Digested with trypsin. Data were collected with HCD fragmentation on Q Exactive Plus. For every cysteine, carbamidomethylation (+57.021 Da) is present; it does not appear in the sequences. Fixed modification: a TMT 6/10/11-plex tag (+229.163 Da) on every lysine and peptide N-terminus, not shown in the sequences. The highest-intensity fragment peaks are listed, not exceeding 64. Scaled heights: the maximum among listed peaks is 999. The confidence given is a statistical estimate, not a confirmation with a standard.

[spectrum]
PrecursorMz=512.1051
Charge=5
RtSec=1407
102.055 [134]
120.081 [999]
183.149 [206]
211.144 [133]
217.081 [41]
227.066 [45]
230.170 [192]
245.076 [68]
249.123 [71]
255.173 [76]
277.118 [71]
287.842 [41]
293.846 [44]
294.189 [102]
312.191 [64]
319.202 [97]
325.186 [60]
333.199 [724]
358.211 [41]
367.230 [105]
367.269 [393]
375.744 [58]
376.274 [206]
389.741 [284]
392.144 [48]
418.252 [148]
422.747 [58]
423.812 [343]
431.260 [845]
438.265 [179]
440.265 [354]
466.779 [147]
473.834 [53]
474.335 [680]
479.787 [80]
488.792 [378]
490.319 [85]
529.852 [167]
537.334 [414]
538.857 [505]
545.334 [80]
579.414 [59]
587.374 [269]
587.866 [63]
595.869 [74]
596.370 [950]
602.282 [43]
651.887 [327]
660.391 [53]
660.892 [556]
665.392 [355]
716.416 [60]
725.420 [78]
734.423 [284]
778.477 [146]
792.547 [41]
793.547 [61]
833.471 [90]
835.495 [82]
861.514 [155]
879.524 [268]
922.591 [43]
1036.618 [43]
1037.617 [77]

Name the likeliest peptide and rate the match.
HAVQLTPLFEDETIKK (prob. 0.99)

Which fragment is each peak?
120.08 immonium F | 596.37 y6^2 | 431.26 b6-H2O^2 | 333.20 b4^2 | 474.34 y4^2 | 660.89 y7^2 | 538.86 y5^2 | 537.33 b3 | 367.27 y2^2 | 488.79 b7^2 | 665.39 b4 | 440.27 b6^2 | 423.81 y3^2 | 651.89 y7-H2O^2 | 389.74 b5^2 | 734.42 y8^2 | 879.52 b6 | 183.15 internal-PL-CO | 376.27 y1 | 230.17 cleaved tag | 438.27 b2 | 529.85 y5-H2O^2 | 861.51 b6-H2O | 778.48 b5 | 102.06 immonium E | 211.14 internal-PL | 367.23 b1 | 545.33 b8^2 | 479.79 b7-H2O^2 | 725.42 y8-H2O^2 | 277.12 internal-FE | 249.12 internal-FE-CO | 245.08 internal-ED | 312.19 internal-LTP | 392.14 internal-FED | 227.07 internal-ED-H2O | 602.28 internal-PLFED | 358.21 internal-PLF | 217.08 internal-ED-CO

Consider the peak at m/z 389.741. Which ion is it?
For m/z 389.741, the assignment is b5^2: the first 5 residues (HAVQL), charge 2+.